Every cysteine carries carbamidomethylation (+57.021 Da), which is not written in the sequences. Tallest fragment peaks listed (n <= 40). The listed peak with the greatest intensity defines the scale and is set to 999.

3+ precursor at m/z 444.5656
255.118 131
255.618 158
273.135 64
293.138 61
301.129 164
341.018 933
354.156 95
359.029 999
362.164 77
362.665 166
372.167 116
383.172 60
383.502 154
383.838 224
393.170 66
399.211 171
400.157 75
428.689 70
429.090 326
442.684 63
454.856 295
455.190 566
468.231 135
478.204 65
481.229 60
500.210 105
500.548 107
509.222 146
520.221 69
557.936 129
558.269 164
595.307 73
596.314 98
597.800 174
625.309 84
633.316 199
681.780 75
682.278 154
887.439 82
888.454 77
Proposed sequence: RGQGPETTIVHH
ID confidence: 55%
Neutral mass: 1330.675 Da
Labelled peaks: {"y2": 293.138, "b4": 399.211, "b6": 625.309}

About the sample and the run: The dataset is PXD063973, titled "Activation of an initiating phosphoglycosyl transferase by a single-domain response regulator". The sample comes from Myxococcus xanthus DK 1622. Sample conditions: strain: DK1622 background; material: cells. Proteolytic enzyme: trypsin. Fragmentation was carried out by HCD, with Orbitrap Exploris 480 as the instrument.